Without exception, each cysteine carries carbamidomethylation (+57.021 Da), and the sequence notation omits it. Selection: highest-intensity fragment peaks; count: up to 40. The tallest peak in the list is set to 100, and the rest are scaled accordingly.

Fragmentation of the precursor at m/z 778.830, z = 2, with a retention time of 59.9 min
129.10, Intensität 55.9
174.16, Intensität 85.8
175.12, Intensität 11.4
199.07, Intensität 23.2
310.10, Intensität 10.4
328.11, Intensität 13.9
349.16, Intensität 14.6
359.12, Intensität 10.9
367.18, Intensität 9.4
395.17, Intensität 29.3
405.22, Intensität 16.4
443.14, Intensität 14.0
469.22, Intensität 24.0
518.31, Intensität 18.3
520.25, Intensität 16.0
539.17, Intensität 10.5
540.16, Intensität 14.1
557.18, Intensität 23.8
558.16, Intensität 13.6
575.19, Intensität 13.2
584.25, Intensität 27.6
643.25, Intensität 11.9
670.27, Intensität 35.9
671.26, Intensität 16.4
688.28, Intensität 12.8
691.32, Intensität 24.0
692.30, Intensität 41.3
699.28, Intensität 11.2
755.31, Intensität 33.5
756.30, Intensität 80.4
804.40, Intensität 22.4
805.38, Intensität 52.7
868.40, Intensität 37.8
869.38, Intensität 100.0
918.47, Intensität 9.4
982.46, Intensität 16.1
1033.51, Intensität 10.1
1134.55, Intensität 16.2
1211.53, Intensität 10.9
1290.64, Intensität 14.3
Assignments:
175.12: y1
469.22: y3
584.25: y4
699.28: y5
756.30: y6
869.38: y7
982.46: y8
1211.53: y10
575.19: b5
688.28: b6
405.22: y3-CH4SO
520.25: y4-CH4SO
692.30: y6-CH4SO
805.38: y7-CH4SO
918.47: y8-CH4SO
199.07: b2-H2O
328.11: b3-H2O
443.14: b4-H2O
557.18: b5-H2O
558.16: b5-NH3
670.27: b6-H2O
671.26: b6-NH3
359.12: internal EDN
Putative peptide: ESEDNILGDN[Deamidated]FM[Oxidation]R (secure, 99%)
Mods: deamidation on N10 and oxidation on M12
Molecular formula: C63H97N17O27S
Theoretical neutral mass: 1555.6461 Da
Cleavages seen: 8 of 12
Observed mass: 1555.645 Da
Order not fixed by the main ion series: E1-E3, D4-N5, F11-M12

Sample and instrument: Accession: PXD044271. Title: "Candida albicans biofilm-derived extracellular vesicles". Sample origin: Candida albicans. Proteomic identification of proteins carried by extracellular vesicles isolated from 48-h biofilms of Candida albicans, used to study the vesicles' roles in caspofungin tolerance, biofilm detachment and proteolytic activity. The deposited run covers vesicles from strain SC5314. Recorded for this sample: strain: SC5314; material: biofilm-derived extracellular vesicles; medium: RPMI 1640 with HEPES; time: 48 h biofilm growth. Peptides were produced with trypsin as the protease. The instrument used was Q Exactive HF.